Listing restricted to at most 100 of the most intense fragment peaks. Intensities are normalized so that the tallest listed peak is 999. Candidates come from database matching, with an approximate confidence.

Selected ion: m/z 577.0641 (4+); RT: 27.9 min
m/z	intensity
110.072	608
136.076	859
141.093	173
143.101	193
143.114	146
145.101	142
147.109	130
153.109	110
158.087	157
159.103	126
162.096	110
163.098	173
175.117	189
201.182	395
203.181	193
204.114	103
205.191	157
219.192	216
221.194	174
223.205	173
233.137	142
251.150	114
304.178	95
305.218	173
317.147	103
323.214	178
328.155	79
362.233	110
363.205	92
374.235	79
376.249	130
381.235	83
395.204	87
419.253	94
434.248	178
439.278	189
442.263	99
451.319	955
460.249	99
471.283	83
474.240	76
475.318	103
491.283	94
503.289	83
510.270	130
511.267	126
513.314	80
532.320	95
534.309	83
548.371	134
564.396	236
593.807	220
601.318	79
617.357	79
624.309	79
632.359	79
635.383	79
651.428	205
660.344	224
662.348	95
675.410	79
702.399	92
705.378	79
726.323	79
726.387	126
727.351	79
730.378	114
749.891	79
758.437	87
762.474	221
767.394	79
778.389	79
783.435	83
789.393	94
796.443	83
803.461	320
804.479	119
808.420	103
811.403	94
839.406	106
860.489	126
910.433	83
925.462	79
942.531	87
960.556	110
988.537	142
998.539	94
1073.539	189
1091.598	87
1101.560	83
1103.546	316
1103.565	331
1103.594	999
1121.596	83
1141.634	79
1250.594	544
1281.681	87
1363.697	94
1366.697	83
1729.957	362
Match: [iTRAQ8plex]-RNVEGQDM[Oxidation]LYQSLK[iTRAQ8plex]
Chance of being right: 0.99
Alternative assignments: none close
Modified residues: an iTRAQ 8-plex tag on the N-terminus, oxidation on M8 and an iTRAQ 8-plex tag on K14; Chemical formula: C85[13C]14H165N27[15N]2O31S; Monoisotopic mass: 2304.2357 Da; Mass error: -3.7 ppm; Share of listed intensity explained: 24%; Bonds covered: 9 of 13; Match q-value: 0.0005
Matched peaks: 451.319 = y1, 136.076 = Y immonium, 1250.594 = b8, 1103.565 = b7, 803.461 = b4, 564.396 = y2, 651.428 = y3, 988.537 = b6, 860.489 = b5, 1363.697 = b9, 381.235 = y4-18^2+

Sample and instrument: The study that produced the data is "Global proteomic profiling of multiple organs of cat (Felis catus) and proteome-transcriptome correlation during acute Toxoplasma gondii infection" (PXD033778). Sample from Felis catus. Conditions of this sample: time: 7 days post-infection. Digestion protease: trypsin. The instrument was TripleTOF 5600.